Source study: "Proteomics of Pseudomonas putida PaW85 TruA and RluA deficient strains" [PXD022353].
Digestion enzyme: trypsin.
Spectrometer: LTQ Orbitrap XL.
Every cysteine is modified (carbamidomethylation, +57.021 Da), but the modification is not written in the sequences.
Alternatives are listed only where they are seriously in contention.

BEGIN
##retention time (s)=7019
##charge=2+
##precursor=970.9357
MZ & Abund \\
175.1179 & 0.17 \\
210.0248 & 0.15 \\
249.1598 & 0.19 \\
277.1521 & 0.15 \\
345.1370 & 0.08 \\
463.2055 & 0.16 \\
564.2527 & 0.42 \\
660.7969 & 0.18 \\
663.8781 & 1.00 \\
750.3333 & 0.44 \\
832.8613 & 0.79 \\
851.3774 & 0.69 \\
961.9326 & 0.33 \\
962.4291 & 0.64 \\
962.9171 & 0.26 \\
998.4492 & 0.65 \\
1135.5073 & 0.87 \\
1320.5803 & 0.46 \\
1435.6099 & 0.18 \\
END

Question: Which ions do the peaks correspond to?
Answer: [(175.1179, "y1"), (249.1598, "a2"), (277.1521, "b2"), (345.1370, "int. TQD"), (463.2055, "y3"), (564.2527, "y4"), (660.7969, "y10^2+"), (750.3333, "y5"), (832.8613, "y13^2+"), (851.3774, "y6"), (961.9326, "p-H2O^2+"), (962.4291, "p-NH3^2+"), (998.4492, "y7"), (1135.5073, "y8"), (1320.5803, "y10"), (1435.6099, "y11")]

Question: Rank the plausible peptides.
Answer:
* LYTQDGQHFTWTCQR	99%